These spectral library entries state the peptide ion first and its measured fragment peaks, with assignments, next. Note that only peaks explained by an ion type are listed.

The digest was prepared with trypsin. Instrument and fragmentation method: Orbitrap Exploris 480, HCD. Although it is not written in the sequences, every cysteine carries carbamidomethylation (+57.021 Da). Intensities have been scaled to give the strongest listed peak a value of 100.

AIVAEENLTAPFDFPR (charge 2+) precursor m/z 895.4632
120.080	100	immonium F
157.133	13	a2
158.092	14	y1-NH3
175.118	26	y1
185.128	32	b2
272.173	12	y2
284.197	22	b3
419.238	27	y3
613.321	10	b6
778.387	65	y6
849.425	51	y7
950.471	63	y8
1063.558	14	y9
1177.589	26	y10
1306.643	19	y11
1435.682	17	y12
1506.709	10	y13
Est. probability: 90%

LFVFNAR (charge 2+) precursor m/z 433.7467
112.087	1	immonium R-NH3
120.080	98	immonium F
158.092	3	y1-NH3
175.119	14	y1
186.087	2	int NA
219.149	10	int FV-CO
229.129	4	y2-NH3
233.164	60	a2
246.156	3	y2
247.144	5	int FV
261.159	23	b2
262.118	2	int FN
333.156	1	int FNA
343.172	6	y3-NH3
360.198	9	y3
361.183	3	int VFN
490.239	4	y4-NH3
507.266	52	y4
589.307	3	y5-NH3
606.335	100	y5
753.403	35	y6
Est. probability: 99%

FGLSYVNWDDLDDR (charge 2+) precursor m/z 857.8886
120.081	29	immonium F
136.075	51	immonium Y
175.119	39	y1
177.103	8	a2
201.123	11	int LS
205.097	23	b2
258.145	14	int GLS
290.145	34	y2
318.181	11	b3
387.203	12	b4-H2O
405.171	8	y3
518.259	14	y4
633.285	20	y5
748.309	33	y6
934.390	41	y7
1031.414	12	y8-NH3
1048.431	100	y8
1147.500	87	y9
1310.571	45	y10
1397.599	48	y11
Est. probability: 99%